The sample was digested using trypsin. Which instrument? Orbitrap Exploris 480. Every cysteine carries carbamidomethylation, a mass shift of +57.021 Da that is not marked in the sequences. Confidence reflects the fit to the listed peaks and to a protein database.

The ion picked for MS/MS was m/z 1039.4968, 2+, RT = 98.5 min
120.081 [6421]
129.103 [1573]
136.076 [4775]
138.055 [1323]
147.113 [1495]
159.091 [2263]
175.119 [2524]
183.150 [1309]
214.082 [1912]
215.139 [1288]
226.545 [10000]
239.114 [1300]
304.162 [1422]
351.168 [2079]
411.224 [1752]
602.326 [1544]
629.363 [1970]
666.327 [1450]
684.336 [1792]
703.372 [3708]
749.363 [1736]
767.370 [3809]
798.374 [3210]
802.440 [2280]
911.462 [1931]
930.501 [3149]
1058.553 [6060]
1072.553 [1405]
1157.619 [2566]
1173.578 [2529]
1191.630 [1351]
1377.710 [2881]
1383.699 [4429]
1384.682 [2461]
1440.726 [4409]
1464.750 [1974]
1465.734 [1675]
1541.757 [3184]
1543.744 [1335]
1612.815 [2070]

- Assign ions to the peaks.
  imm(F) (120.081), imm(Y) (136.076), y11 (1383.699), y12 (1440.726), y6 (798.374), y13 (1541.757), y9 (1173.578), imm(W) (159.091), y14 (1612.815), y7 (911.462), b3-H2O (214.082), y5 (684.336), y3 (411.224), y1-H2O (129.103), y1 (147.113), y5-H2O (666.327)

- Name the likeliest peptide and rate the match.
  SSGFSATGPLDFLNSWTYK
P(correct): 99%

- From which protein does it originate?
  Phosphoglycerate mutase-like protein (FOMPIDRAFT_1046469, S8G0X2, Fomitopsis schrenkii), residues 163 to 181.

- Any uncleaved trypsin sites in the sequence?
  None were missed.